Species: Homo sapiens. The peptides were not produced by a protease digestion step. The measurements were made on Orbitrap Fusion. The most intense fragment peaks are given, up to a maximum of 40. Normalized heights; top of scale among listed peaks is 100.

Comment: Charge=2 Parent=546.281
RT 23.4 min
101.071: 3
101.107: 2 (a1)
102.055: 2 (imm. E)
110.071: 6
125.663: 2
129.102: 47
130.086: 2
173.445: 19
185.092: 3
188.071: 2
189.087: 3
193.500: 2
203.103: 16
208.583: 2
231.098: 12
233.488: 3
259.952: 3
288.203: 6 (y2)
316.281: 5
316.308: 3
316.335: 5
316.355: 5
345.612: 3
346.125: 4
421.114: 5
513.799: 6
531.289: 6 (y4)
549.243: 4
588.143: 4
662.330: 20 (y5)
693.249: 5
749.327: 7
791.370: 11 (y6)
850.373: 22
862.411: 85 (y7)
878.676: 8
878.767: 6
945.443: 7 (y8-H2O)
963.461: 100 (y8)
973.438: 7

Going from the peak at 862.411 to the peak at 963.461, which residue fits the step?
gap=101.050; residue=threonine (T); residue mass=101.048

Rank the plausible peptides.
KTAEMNERL
Posterior probability: 99%

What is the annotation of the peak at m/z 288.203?
m/z: 288.203 | Ion: y2 | Description: the last 2 residues (RL), charge 1+